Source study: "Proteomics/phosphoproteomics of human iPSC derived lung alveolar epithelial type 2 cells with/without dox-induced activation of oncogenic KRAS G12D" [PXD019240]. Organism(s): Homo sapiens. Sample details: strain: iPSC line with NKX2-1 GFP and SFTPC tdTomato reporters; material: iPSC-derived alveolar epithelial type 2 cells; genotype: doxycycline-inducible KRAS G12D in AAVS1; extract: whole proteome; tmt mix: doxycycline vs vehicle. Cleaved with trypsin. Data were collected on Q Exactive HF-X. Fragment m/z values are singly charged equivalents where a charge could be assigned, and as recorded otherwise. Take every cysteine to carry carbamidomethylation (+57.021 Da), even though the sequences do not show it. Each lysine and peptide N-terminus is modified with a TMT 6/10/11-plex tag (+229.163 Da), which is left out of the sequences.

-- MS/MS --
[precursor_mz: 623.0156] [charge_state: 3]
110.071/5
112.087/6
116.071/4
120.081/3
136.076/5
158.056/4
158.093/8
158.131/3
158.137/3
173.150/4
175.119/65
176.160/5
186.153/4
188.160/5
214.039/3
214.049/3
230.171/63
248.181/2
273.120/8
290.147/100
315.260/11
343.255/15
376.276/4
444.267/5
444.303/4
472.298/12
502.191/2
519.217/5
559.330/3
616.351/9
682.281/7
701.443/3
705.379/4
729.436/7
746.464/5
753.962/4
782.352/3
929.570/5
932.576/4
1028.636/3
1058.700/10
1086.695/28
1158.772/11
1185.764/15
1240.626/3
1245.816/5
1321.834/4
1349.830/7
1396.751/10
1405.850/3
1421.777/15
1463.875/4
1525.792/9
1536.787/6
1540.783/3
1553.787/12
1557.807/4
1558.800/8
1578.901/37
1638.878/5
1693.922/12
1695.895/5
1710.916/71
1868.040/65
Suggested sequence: LESGLKVYGGDDR [0.99]
Modified residues: only the fixed ones; Mass error: -0.2 ppm; Matched intensity: 51%; Cleavages seen: 11 of 12; Protein: Hydroxyacylglutathione hydrolase, mitochondrial (HAGH, Q16775); Protein positions: 117-129
Explained peaks: 175.119 y1; 290.147 y2; 519.217 y5; 682.281 y6; 343.255 b1; 472.298 b2; 559.330 b3; 616.351 b4; 729.436 b5; 1086.695 b6; 1185.764 b7; 1405.850 b9; 158.093 y1-NH3; 273.120 y2-NH3; 502.191 y5-NH3; 315.260 a1; 444.303 a2; 701.443 a5; 1058.700 a6; 112.087 Imm-R-NH3; 136.076 Imm-Y; 230.171 whole tag